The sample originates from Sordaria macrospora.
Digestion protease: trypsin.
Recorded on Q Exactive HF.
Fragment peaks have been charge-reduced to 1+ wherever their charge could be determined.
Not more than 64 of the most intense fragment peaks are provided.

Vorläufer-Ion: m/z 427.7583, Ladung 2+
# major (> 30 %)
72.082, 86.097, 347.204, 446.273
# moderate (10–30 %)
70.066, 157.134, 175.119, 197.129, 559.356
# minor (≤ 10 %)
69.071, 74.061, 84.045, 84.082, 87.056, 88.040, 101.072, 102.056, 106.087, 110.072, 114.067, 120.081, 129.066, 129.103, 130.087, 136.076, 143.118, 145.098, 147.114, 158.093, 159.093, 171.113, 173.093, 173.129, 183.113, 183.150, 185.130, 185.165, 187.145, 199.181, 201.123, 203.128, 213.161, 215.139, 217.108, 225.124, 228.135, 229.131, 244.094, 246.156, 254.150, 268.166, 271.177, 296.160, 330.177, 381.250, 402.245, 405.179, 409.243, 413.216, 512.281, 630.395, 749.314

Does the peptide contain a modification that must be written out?
Yes, this peptide carries cyclisation to pyroglutamate on the N-terminus.

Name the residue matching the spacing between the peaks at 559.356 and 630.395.
Observed 71.039, residue mass 71.037, matched to alanine (A).

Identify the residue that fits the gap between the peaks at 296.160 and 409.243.
Measured gap 113.083 versus residue mass 113.084: a match to leucine or isoleucine (L/I).

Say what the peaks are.
175.119 (y1 +R); 246.156 (y2 +A); 347.204 (y3 +T); 446.273 (y4 +V); 559.356 (y5 +I); 630.395 (y6 +A); 225.124 (b2 +[Gln->pyro-Glu]-QI); 296.160 (b3 +A); 409.243 (b4 +I); 158.093 (y1-NH3); 229.131 (y2-NH3); 330.177 (y3-NH3); 271.177 (y5-H2O++); 84.045 (a1); 197.129 (a2); 268.166 (a3); 381.250 (a4); 145.098 (internal TA-CO); 157.134 (internal IA-CO); 173.093 (internal TA); 173.129 (internal VT-CO); 183.113 (internal VT-H2O); 185.130 (internal IA); 185.165 (internal IV-CO); 201.123 (internal VT); 213.161 (internal IV); 72.082 (imm(V)); 74.061 (imm(T)); 86.097 (imm(L/I)); 101.072 (imm(Q))

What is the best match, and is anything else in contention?
[Gln->pyro-Glu]-QIAIVTAR
How sure: 99%
Not ruled out: none

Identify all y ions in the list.
y1, y2, y3, y4, y5 and y6.

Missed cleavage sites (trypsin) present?
Count: 0.

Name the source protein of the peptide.
RSC complex subunit Rsc7 (SMACR_02795, A0A8S9A1W3), residues 251 to 258.

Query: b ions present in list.
b2, b3 and b4.